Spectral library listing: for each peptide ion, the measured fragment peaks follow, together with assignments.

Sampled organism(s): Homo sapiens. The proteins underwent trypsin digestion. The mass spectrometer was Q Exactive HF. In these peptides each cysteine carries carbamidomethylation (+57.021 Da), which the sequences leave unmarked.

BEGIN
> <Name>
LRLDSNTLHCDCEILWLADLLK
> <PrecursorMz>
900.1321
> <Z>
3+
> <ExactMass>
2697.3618
peak_mz, Relative intensity, assignment
253.166, 100, b2-NH3
260.197, 286, y2
272.176, 136, int LW-CO
300.155, 137, int LAD
300.172, 115, int LW
373.282, 158, y3
486.235, 88, int WLAD
488.309, 155, y4
498.304, 287, b4
525.789, 154, b9 2+
559.346, 156, y5
565.137, 102, int CDCE
591.805, 91, 
663.317, 274, b11 2+
672.431, 152, y6
697.827, 93, 
699.377, 93, b6
702.195, 106, 
729.336, 105, 
743.334, 162, b12 2+
762.349, 148, 
772.432, 135, a7
782.420, 99, b7-H2O
793.857, 191, 
800.427, 250, b7
807.855, 1000, b13 2+
850.399, 245, 
858.509, 208, y7
864.397, 850, b14 2+
869.483, 123, 
885.517, 358, a8
913.511, 712, b8
920.938, 679, b15 2+
928.364, 105, 
971.593, 183, y8
991.985, 98, y16-NH3 2+
1013.979, 169, b16 2+
1050.571, 318, b9
1163.551, 100, b19 2+
1325.622, 89, b11
END
Est. probability: 0.99